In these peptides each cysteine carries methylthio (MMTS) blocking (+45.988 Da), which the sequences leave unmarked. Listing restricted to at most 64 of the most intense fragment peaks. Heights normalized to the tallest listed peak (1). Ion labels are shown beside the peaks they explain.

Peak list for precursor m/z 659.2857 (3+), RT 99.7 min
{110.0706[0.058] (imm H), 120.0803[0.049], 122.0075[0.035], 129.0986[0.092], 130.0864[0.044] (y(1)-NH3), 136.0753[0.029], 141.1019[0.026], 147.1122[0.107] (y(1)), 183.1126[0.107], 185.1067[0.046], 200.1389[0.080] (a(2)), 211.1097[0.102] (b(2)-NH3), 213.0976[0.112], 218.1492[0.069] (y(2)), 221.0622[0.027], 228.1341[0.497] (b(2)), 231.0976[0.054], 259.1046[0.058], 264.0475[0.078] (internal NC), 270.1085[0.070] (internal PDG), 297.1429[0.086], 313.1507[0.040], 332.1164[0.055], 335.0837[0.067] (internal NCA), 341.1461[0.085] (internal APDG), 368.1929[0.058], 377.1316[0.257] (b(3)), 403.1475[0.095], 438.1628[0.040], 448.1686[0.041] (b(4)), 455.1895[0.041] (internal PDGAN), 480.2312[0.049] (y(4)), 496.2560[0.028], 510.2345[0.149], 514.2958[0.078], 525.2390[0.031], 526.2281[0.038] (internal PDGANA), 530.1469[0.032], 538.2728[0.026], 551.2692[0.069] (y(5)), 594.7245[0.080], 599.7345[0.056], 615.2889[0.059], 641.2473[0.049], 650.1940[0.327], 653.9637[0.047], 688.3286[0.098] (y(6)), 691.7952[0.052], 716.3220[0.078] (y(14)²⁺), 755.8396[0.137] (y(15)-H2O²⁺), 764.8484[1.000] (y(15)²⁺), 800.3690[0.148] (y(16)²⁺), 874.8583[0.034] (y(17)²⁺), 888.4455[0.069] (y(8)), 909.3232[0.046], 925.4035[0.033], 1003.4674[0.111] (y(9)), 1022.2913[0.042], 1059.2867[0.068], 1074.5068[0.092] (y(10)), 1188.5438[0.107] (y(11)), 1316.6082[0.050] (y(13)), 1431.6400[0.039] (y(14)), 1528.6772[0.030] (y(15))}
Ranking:
* LNCAPDGANADSIHACLAK, probability 0.99
Modifications: only the fixed ones; Molecular formula: C79H130N24O27S4; Bond coverage: 14 of 18; From protein: acetylcholinesterase (ACE-2, F6LW94); Protein positions: 269-287; Protein's organism: Heligmosomoides polygyrus; Stretches of unproven order: L1-N2, G7-A8, S12-I13, C16-L17

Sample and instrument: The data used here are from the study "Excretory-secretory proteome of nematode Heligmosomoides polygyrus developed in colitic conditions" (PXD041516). Sampled organism(s): Heligmosomoides polygyrus bakeri. Conditions of this sample: material: excretory-secretory products; time: L4 stage (6 days post infection). Digest: trypsin. MS used: LTQ Orbitrap Elite.